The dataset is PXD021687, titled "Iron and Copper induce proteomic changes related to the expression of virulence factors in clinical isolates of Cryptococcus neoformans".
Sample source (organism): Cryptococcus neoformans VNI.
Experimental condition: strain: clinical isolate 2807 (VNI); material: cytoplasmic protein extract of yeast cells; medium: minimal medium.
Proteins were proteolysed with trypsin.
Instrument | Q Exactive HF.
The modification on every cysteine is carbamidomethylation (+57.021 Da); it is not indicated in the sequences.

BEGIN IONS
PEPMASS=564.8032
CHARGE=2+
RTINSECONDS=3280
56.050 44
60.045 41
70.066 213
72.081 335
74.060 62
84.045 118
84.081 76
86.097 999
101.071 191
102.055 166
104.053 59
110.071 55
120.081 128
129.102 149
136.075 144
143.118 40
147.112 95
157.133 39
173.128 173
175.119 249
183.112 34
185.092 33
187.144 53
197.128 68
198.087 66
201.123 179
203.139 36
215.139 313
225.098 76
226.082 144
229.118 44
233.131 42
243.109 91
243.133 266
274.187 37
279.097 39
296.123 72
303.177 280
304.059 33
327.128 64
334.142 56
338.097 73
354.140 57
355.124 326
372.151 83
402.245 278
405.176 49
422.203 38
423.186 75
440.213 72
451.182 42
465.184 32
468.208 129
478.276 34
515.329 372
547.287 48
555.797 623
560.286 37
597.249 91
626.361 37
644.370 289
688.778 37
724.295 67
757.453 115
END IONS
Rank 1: QNELELVQR
Estimated confidence: 0.99
Alternative assignments: none close
Modified residues: none
Precursor mass error: -1.5 ppm
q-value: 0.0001
Measured neutral mass: 1127.592 Da
Fragment assignments:
72.081,immonium V
84.045,immonium E-H2O
86.097,immonium L/I
101.071,a1
102.055,immonium E
175.119,y1
215.139,internal EL-CO
225.098,b2-H2O
226.082,b2-NH3
243.109,b2
243.133,internal EL
303.177,y2
354.140,b3-H2O
355.124,b3-NH3
372.151,b3
402.245,y3
468.208,b4-NH3
515.329,y4
555.797,precursor-H2O++
597.249,b5-NH3
626.361,y5-H2O
644.370,y5
757.453,y6